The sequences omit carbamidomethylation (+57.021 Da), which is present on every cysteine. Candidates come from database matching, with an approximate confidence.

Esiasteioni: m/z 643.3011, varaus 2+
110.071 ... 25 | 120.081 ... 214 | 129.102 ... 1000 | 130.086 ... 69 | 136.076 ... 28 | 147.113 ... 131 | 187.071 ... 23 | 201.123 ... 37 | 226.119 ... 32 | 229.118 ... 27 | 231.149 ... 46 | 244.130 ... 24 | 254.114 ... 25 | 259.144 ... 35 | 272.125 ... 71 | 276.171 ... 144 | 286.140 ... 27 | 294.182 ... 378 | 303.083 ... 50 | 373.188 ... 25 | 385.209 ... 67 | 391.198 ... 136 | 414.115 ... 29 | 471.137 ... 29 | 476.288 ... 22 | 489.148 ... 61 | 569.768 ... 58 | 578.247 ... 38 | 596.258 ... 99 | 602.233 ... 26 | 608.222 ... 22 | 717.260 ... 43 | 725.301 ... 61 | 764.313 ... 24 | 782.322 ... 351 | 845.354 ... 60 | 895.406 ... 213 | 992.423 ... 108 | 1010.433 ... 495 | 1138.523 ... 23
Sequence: no peptide assigned

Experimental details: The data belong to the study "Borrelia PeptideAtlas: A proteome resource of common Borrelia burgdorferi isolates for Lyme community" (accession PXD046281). The sample under study is from Borreliella burgdorferi. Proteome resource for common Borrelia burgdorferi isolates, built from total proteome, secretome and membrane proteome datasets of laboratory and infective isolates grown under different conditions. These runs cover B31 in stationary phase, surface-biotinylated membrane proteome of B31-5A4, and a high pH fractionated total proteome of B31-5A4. Experimental condition: run type: fraction series; strain: B31-5A4; extract: total proteome, high pH reversed-phase fractionation; fraction: fraction 11.